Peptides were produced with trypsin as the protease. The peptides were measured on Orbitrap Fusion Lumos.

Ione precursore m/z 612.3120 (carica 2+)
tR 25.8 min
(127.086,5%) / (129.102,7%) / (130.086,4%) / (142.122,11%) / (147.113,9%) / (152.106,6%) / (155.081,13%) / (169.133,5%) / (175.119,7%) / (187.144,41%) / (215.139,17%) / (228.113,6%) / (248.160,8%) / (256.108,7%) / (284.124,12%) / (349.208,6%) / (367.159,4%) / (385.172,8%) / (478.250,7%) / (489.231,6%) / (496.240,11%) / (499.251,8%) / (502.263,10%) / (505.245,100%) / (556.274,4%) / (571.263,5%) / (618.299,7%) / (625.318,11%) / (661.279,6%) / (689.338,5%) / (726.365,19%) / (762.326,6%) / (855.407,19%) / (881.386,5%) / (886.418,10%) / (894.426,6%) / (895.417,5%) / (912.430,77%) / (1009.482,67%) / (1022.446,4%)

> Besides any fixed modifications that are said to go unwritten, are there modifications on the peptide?
None to report.

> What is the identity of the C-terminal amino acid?
Lysine, i.e. K.

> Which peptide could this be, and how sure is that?
LTPGETFETTK
Confidence in the match: near certain, 99%

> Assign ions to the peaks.
127.086: int PG-CO; 129.102: y1-H2O; 130.086: y1-NH3; 147.113: y1; 155.081: int PG; 187.144: a2; 215.139: b2; 248.160: y2; 284.124: int PGE; 349.208: y3; 385.172: int TPGE; 478.250: y4; 496.240: y9-H2O^2+; 505.245: y9^2+; 625.318: y5; 661.279: int PGETFE; 726.365: y6; 855.407: y7; 894.426: y8-H2O; 912.430: y8; 1009.482: y9

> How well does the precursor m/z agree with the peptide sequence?
A theoretical m/z of 612.3113 puts the error at +1.1 ppm.

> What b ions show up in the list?
b2.

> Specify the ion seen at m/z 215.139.
The identity of the m/z 215.139 peak is b2: the first 2 residues (LT), charge 1+.

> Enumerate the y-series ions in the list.
y1, y2, y3, y4, y5, y6, y7, y8 and y9.